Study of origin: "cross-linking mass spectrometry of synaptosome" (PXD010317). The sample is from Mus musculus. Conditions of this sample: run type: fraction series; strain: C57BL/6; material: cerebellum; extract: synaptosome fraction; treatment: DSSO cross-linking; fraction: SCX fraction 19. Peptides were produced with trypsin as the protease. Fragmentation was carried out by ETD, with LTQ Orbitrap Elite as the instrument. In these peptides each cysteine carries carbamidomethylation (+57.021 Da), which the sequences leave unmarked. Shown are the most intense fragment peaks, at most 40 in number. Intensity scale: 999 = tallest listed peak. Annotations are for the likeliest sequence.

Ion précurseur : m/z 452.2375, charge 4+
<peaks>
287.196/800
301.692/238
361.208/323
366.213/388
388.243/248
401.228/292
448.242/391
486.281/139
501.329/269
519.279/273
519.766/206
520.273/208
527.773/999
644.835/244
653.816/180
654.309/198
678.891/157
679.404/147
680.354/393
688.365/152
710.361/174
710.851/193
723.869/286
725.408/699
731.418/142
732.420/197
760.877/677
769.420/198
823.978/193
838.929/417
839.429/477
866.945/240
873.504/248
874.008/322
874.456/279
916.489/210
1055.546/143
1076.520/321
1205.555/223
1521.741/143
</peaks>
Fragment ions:
mz,ion
287.196,z(2)
388.243,z(3)
501.329,z(4)
301.692,z(5)^2
731.418,z(6)
366.213,z(6)^2
519.766,z(8)^2
644.835,z(10)^2
680.354,z(11)^2
723.869,z(12)^2
361.208,c(3)
448.242,c(4)
519.279,c(5)
769.420,c(7)
916.489,c(8)
1076.520,c(9)
1205.555,c(10)
653.816,c(11)^2
710.361,c(12)^2
760.877,c(13)^2
838.929,c(14)^2
839.429,c(14)^2+i
First choice: ETISALHFCETLTRK
Estimated confidence: high
Calculated mass: 1804.9142 Da | Error: +3.7 ppm | Intensity explained: 59% | Bond coverage: 11 of 14 | Protein: Syntaxin-binding protein 5 (Stxbp5, Q8K400) | Protein positions: 793-807 | Protein's organism: Mus musculus | Observed mass: 1804.921 Da